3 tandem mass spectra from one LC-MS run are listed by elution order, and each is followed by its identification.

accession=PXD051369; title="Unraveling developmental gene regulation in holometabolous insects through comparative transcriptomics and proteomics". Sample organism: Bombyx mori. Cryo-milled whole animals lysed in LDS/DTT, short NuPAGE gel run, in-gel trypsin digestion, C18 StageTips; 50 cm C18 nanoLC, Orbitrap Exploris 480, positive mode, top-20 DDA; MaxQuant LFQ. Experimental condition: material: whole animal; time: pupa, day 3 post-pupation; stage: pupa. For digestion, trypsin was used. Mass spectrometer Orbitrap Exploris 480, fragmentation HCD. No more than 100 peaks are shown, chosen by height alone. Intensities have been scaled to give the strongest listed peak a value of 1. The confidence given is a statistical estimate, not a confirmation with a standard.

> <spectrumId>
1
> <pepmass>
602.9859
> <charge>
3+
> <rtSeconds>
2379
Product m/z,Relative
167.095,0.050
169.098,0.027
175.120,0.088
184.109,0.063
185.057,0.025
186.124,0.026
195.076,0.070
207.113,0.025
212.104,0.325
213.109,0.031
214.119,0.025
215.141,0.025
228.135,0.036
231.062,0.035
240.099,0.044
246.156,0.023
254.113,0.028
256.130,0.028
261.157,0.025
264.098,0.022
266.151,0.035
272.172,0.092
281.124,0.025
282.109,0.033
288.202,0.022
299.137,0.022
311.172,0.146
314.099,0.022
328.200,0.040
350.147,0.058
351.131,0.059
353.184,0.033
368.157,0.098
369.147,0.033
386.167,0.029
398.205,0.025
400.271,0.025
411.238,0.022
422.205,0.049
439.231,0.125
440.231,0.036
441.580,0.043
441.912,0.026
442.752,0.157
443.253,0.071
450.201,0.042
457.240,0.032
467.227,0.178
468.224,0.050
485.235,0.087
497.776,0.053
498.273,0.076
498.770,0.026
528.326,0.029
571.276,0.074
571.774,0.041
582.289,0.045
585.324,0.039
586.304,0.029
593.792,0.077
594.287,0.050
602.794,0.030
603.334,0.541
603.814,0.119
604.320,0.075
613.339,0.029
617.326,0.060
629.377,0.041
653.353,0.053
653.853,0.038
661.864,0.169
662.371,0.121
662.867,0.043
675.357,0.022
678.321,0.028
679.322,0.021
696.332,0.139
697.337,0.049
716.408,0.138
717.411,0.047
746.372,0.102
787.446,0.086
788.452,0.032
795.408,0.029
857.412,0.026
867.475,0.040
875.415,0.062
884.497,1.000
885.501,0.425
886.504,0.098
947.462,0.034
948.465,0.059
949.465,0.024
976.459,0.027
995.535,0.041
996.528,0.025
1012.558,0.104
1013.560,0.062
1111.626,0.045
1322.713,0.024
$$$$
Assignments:
  169.098 int(PA)
  175.120 y_1
  184.109 a_2
  186.124 int(NV-28)
  195.076 b_2-17
  212.104 b_2
  213.109 b_2 isotope
  214.119 int(NV)
  228.135 int(VQ)
  256.130 int(PAS)
  272.172 y_2
  281.124 b_3-18
  282.109 b_3-17
  299.137 b_3
  311.172 int(VPN)
  368.157 b_4-18
  369.147 b_4-17
  386.167 b_4
  398.205 int(SVPN)
  400.271 y_3
  439.231 int(PNVQ)
  440.231 int(PNVQ) isotope
  442.752 y_8^2+
  443.253 y_8^2+ isotope
  457.240 a_5
  467.227 b_5-18
  485.235 b_5
  497.776 y_9-18^2+
  498.273 y_9-17^2+
  498.770 y_9-17^2+ isotope
  528.326 y_4
  582.289 b_6
  613.339 y_11^2+
  629.377 y_5
  653.353 y_12-17^2+
  653.853 y_12-17^2+ isotope
  661.864 y_12^2+
  662.371 y_12^2+ isotope
  662.867 y_12^2+ 2nd isotope
  678.321 b_7-18
  679.322 b_7-18 isotope
  696.332 b_7
  697.337 b_7 isotope
  716.408 y_6
  717.411 y_6 isotope
  787.446 y_7
  788.452 y_7 isotope
  795.408 b_8
  867.475 y_8-17
  884.497 y_8
  885.501 y_8 isotope
  886.504 y_8 2nd isotope
  995.535 y_9-17
  1012.558 y_9
  1013.560 y_9 isotope
  1111.626 y_10
  1322.713 y_12
Best hit: NPSSVPNVQPASTQKPR, highly likely
Mods: none
Explained intensity: 69%
Bond coverage: 15 of 16
Species: Bombyx mori

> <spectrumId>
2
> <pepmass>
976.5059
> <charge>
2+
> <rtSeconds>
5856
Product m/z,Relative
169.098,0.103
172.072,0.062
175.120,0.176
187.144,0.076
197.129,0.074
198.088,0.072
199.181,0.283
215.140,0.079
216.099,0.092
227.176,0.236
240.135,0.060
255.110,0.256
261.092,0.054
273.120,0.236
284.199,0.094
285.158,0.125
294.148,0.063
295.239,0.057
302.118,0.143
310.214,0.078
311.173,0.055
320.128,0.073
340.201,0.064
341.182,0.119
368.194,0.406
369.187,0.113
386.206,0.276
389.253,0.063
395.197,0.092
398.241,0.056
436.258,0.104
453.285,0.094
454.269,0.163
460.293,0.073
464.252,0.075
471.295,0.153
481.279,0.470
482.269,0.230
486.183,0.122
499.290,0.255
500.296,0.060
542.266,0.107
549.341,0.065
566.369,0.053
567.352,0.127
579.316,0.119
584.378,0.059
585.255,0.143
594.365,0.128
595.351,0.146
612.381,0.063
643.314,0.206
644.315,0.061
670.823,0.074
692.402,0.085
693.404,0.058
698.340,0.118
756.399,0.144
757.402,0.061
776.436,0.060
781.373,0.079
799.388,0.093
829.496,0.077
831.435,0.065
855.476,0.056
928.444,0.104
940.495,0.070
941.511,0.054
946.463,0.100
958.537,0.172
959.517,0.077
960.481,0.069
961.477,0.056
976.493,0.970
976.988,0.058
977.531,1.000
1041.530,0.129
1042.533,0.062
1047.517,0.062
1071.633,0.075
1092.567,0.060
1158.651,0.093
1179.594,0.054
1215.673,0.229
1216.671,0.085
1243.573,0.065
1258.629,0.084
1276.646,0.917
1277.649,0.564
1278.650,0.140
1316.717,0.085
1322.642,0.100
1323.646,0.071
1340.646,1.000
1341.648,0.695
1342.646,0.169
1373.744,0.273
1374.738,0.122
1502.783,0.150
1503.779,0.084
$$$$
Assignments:
  199.181 a_2
  227.176 b_2
  255.110 int(GNT-18)
  273.120 int(GNT)
  284.199 b_3
  285.158 int(LGN)
  294.148 y_2
  386.206 int(LGNT)
  395.197 y_3
  398.241 b_4
  471.295 a_5
  481.279 b_5-18
  486.183 int(PSDGE)
  499.290 b_5
  500.296 b_5 isotope
  542.266 y_4
  579.316 y_5-64
  585.255 int(PSDGEV)
  594.365 b_6-18
  595.351 b_6-17
  643.314 y_5
  644.315 y_5 isotope
  670.823 y_12^2+
  692.402 b_7-17
  693.404 b_7-17 isotope
  756.399 y_6
  757.402 y_6 isotope
  855.476 y_7
  977.531 y_9-64
  1041.530 y_9
  1042.533 y_9 isotope
  1092.567 y_10-64
  1179.594 b_12-17
  1276.646 y_12-64
  1277.649 y_12-64 isotope
  1278.650 y_12-64 2nd isotope
  1322.642 y_12-18
  1323.646 y_12-18 isotope
  1340.646 y_12
  1341.648 y_12 isotope
  1342.646 y_12 2nd isotope
Best hit: ILGNTIPSDGEVLTFTM[Oxidation]K, almost certain
Mods: oxidation on M17
Explained intensity: 57%
Bond coverage: 12 of 17
Species: Bombyx mori
Probable co-eluting peptide: TSMMEGTGSLEQQLATLR/2 at m/z 976.98, with y_1 175.120, b_3 320.128, y_3 389.253, y_4 460.293, y_7 829.496, y_8 958.537, y_10 1158.651, y_11 1215.673, y_12 1316.717, y_13 1373.744, y_14 1502.783

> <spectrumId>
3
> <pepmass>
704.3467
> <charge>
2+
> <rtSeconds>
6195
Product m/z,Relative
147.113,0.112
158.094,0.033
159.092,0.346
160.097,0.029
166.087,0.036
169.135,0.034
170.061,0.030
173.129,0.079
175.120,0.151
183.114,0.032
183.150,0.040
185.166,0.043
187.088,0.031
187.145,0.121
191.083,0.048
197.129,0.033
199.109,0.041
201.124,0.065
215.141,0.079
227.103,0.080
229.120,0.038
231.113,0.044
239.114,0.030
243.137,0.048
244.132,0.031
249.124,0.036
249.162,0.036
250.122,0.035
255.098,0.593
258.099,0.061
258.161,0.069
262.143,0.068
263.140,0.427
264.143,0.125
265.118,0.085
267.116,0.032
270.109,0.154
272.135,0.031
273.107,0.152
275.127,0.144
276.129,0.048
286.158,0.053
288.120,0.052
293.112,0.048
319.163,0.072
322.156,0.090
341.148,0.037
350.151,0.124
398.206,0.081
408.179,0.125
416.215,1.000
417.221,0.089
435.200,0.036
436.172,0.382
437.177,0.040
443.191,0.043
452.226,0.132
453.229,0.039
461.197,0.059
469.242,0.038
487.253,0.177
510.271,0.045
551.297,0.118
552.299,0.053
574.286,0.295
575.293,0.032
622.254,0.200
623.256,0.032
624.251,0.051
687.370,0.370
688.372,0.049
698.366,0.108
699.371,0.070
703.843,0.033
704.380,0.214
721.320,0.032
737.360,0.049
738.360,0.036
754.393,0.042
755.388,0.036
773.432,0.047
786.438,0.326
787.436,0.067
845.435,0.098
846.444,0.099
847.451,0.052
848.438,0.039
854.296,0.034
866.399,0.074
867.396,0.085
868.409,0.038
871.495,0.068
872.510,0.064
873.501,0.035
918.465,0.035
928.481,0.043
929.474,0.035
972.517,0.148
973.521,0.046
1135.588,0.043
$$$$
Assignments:
  147.113 y_1
  159.092 immonium W
  160.097 immonium W isotope
  173.129 int(IS-28)
  183.114 int(IS-18)
  201.124 int(IS)
  244.132 y_2-18
  255.098 b_2-18
  258.161 int(WV-28)
  262.143 y_2
  265.118 int(EY-28)
  270.109 int(PGD)
  273.107 b_2
  286.158 int(WV)
  293.112 int(EY)
  319.163 y_3
  322.156 int(YW-28)
  341.148 int(APGD)
  350.151 int(YW)
  398.206 y_4-18
  408.179 a_3
  416.215 y_4
  417.221 y_4 isotope
  436.172 b_3
  437.177 b_3 isotope
  469.242 y_5-18
  487.253 y_5
  574.286 y_6
  575.293 y_6 isotope
  622.254 b_4
  623.256 b_4 isotope
  687.370 y_7
  688.372 y_7 isotope
  721.320 b_5
  786.438 y_8
  787.436 y_8 isotope
  972.517 y_9
  973.521 y_9 isotope
  1135.588 y_10
Best hit: [Acetyl]-TEYWVISAPGDK, almost certain
Mods: acetylation on the N-terminus
Explained intensity: 59%
Bond coverage: 10 of 11
Species: Bombyx mori